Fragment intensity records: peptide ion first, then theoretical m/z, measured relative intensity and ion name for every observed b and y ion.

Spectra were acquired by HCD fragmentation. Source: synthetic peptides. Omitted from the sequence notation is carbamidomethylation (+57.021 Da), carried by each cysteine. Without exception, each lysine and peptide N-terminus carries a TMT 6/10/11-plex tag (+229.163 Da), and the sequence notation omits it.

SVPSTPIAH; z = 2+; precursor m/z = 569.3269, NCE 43
156.077: 9999 y1
227.114: 3200 y2
317.202: 4299 b1
340.198: 100 y3
416.271: 8500 b2
437.251: 400 y4
513.323: 400 b3
600.355: 2500 b4
701.403: 4899 b5
798.456: 100 b6
911.540: 400 b7

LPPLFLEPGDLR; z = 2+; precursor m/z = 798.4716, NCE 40
175.119: 1700 y1
288.203: 9999 y2
343.254: 4099 b1
400.219: 100 y7^2+
403.230: 100 y3
440.307: 300 b2
557.304: 2500 y5
627.348: 200 y11^2+
650.444: 200 b4
686.347: 300 y6
797.512: 200 b5
799.431: 300 y7
946.499: 400 y8
1059.583: 200 y9
1156.636: 300 y10
1253.689: 700 y11

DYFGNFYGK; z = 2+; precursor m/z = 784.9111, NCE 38
345.197: 9999 b1
376.276: 4399 y1
433.297: 6000 y2
508.260: 5200 b2
596.361: 5297 y3
655.329: 2099 b3
712.350: 2700 b4
743.429: 3798 y4
826.393: 4299 b5
857.472: 1500 y5
914.493: 4499 y6
973.462: 4099 b6
1061.562: 2800 y7
1224.625: 2900 y8

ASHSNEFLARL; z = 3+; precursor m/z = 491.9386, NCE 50
132.102: 200 y1
263.153: 2300 b3^2+
288.203: 500 y2
301.207: 7001 b1
306.669: 1200 b4^2+
359.240: 3300 y3
363.690: 700 b5^2+
388.239: 9999 b2
428.212: 400 b6^2+
472.324: 1200 y4
525.298: 1000 b3
612.330: 100 b4
619.393: 800 y5
726.373: 100 b5
748.435: 300 y6
949.510: 100 y8

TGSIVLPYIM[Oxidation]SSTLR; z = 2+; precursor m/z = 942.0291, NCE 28
175.119: 2900 y1
288.203: 400 y2
331.218: 2800 b1
388.239: 1200 b2
389.251: 300 y3
475.271: 3000 b3
476.283: 800 y4
563.315: 700 y5
588.355: 5000 b4
687.424: 6601 b5
710.350: 400 y6
800.508: 9999 b6
823.434: 100 y7
897.561: 200 b7
1060.624: 600 b8
1083.550: 3601 y9
1173.708: 500 b9
1196.634: 1300 y10
1295.703: 1000 y11
1408.787: 200 y12
1552.840: 300 y14

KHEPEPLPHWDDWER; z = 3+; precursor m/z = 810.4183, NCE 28
175.119: 4099 y1
294.218: 1000 b1^2+
304.162: 200 y2
362.747: 3200 b2^2+
427.268: 9901 b3^2+
475.795: 1700 b4^2+
490.241: 5800 y3
522.220: 2400 y7^2+
540.316: 9198 b5^2+
570.747: 3300 y8^2+
587.428: 2400 b1
588.843: 4299 b6^2+
605.268: 3798 y4
645.385: 4399 b7^2+
675.815: 1100 y10^2+
720.295: 1999 y5
724.487: 2099 b2
762.440: 700 b9^2+
853.530: 4899 b3
906.374: 4899 y6
970.507: 1300 b12^2+
1043.433: 2099 y7
1063.547: 300 b13^2+
1079.625: 2400 b5
1128.068: 800 b14^2+
1140.486: 9999 y8
1253.570: 600 y9
1289.762: 1500 b7
1350.623: 4399 y10
1576.718: 3300 y12

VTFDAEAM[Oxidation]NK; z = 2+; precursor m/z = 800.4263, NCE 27
329.239: 7299 b1
376.276: 1899 y1
430.286: 3100 b2
490.319: 1999 y2
577.355: 1800 b3
637.354: 900 y3
692.382: 9999 b4
708.391: 2600 y4
763.419: 1600 b5
837.434: 900 y5
892.461: 2800 b6
908.471: 4399 y6
963.498: 1100 b7
1023.498: 1100 y7
1170.566: 700 y8
1271.614: 1899 y9

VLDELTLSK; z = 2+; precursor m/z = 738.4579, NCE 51
329.239: 7797 b1
376.276: 1899 y1
442.323: 2400 b2
463.308: 2199 y2
557.350: 9999 b3
576.392: 700 y3
677.440: 500 y4
686.392: 3701 b4
790.524: 100 y5
799.476: 700 b5
900.524: 100 b6

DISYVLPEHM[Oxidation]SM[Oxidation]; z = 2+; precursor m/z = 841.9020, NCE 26
166.053: 400 y1
345.197: 500 b1
400.121: 800 y3
458.281: 400 b2
537.180: 1400 y4
545.313: 400 b3
642.345: 3000 b9^2+
708.377: 1100 b4
715.863: 5600 b10^2+
763.275: 4899 y6
807.445: 4299 b5
876.359: 1300 y7
920.529: 9999 b6
975.427: 300 y8
1017.582: 300 b7
1146.624: 3200 b8
1225.523: 500 y10
1283.683: 1400 b9

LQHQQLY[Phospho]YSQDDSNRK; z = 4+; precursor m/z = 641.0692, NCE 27
304.690: 1000 b3^2+
323.714: 200 y3^2+
343.254: 400 b1
367.230: 7597 y4^2+
368.719: 9398 b4^2+
376.276: 700 y1
424.743: 7001 y5^2+
432.748: 9999 b5^2+
471.313: 1899 b2
482.256: 900 y6^2+
489.290: 4599 b6^2+
546.286: 800 y7^2+
566.596: 2099 y11^3+
589.802: 3501 y8^2+
608.372: 6498 b3
609.282: 1200 y12^3+
610.805: 4399 b7^2+
651.968: 3000 y13^3+
671.333: 5497 y9^2+
692.337: 800 b8^2+
697.655: 800 y14^3+
735.853: 400 b9^2+
736.430: 1100 b4
792.848: 5200 y10^2+
849.390: 5000 y11^2+
857.395: 1700 b11^2+
864.489: 300 b5
913.420: 900 y12^2+
914.909: 1200 b12^2+

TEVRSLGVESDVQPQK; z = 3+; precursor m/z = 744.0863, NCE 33
301.197: 2500 y3^2+
331.218: 300 b1
358.219: 500 b4^2+
365.226: 100 y4^2+
376.276: 2800 y1
401.735: 200 b5^2+
460.260: 1000 b2
486.787: 200 b7^2+
504.334: 1100 y2
536.322: 300 b8^2+
559.329: 200 b3
600.843: 1400 b9^2+
601.387: 9999 y3
644.359: 300 b10^2+
701.872: 7900 b11^2+
729.446: 1200 y4
751.407: 1999 b12^2+
815.436: 3601 b13^2+
828.514: 1200 y5
885.999: 400 y14^2+
943.541: 200 y6
1030.573: 500 y7
1200.679: 100 b9
1402.738: 500 b11
1501.806: 200 b12
1629.865: 100 b13

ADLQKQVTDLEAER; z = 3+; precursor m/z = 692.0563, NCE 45
175.119: 8798 y1
301.207: 2800 b1
304.162: 600 y2
375.199: 4899 y3
416.234: 9999 b2
504.241: 600 y4
507.821: 2500 b5^2+
529.318: 2500 b3
571.850: 3000 b6^2+
617.325: 8598 y5
621.385: 800 b7^2+
657.377: 2800 b4
671.908: 300 b8^2+
709.396: 400 y10^2+
729.422: 4899 b9^2+
732.352: 700 y6
773.425: 200 y11^2+
785.964: 500 b10^2+
829.967: 300 y12^2+
833.400: 900 y7
850.485: 400 b11^2+
932.468: 800 y8
1060.527: 400 y9

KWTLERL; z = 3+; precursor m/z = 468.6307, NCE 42
132.102: 800 y1
288.203: 3000 y2
294.218: 2700 b1^2+
387.257: 2600 b2^2+
417.246: 1700 y3
437.781: 9999 b3^2+
494.323: 3501 b4^2+
530.330: 1300 y4
558.845: 4699 b5^2+
587.428: 500 b1
631.377: 1300 y5
817.457: 1600 y6
874.555: 300 b3